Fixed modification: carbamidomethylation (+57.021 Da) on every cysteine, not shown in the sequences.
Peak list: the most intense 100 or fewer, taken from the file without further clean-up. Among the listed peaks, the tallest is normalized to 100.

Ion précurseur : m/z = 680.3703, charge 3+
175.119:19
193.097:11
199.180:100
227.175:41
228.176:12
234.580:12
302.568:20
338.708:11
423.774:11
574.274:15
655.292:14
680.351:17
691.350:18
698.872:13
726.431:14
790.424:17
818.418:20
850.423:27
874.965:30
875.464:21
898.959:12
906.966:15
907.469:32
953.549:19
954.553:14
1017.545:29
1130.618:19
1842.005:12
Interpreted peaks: {"175.12": "y1+ +R", "691.35": "y7+", "790.42": "y8+ +V", "1017.55": "y10+ +QV", "698.87": "y13++ +EHL", "850.42": "y16++ +SSE", "906.97": "y17++ +L", "227.18": "b2+ +LL", "953.55": "y10-CH4SO+", "874.97": "y17-CH4SO++", "199.18": "a2+", "228.18": "b2+ isotope", "875.46": "y17-CH4SO++ isotope", "907.47": "y17++ isotope", "954.55": "y10-CH4SO+ isotope"}
Possible sequences:
#1 LLLSSEEHLQVVAAM(+15.99)AGVR | highly likely, 90%
Theoretical neutral mass: 2038.0881 Da
Precursor error: +0.5 ppm
Bonds covered: 7 of 18
Species: Aspergillus brasiliensis

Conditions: The sample was taken from Aspergillus brasiliensis CBS 101740. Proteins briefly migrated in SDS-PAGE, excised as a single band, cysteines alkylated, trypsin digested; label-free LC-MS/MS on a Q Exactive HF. Sample details: strain: CBS 101740; material: conidia; treatment: untreated control; dose: 0 J/cm2. enzyme=trypsin. Instrument: Q Exactive HF.